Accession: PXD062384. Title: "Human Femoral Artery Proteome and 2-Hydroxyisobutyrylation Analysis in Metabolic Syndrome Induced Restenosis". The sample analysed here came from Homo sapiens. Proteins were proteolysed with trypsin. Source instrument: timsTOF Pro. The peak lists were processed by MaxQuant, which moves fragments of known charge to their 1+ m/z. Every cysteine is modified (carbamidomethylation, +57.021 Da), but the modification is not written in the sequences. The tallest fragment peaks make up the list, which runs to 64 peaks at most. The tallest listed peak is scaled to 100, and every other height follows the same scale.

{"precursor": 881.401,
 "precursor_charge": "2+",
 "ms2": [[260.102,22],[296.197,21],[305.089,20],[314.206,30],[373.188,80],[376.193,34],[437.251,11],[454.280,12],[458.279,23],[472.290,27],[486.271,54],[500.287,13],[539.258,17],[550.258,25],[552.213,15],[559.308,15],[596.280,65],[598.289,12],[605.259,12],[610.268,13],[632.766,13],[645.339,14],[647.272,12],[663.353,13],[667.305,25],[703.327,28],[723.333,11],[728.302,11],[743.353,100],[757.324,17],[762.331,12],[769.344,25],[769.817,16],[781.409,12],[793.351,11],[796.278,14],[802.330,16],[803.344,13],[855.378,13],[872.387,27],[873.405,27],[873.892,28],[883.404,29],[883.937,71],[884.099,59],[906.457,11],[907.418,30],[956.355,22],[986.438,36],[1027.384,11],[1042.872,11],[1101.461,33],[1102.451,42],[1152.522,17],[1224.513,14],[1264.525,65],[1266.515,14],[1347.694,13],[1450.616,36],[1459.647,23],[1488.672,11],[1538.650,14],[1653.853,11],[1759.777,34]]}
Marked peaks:
667.305	y7
855.378	y9
260.102	b2
373.188	b3
486.271	b4
703.327	b6
907.418	b8
1152.522	b11
1459.647	b14
458.279	a4
872.387	precursor-H2O 2+
Best candidate: VCLIGCGFSTGYGSAVN
How sure: 99%
Modifications: only the fixed ones | Elemental formula: C75H116N20O25S2 | Monoisotopic mass: 1760.7862 Da | Bond coverage: 8 of 16 | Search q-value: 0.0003 | Neutral mass: 1760.787 Da | Residues whose order the peaks leave open: V1-C2, G5-C6, G7-F8, S9-T10, Y12-S14, A15-N17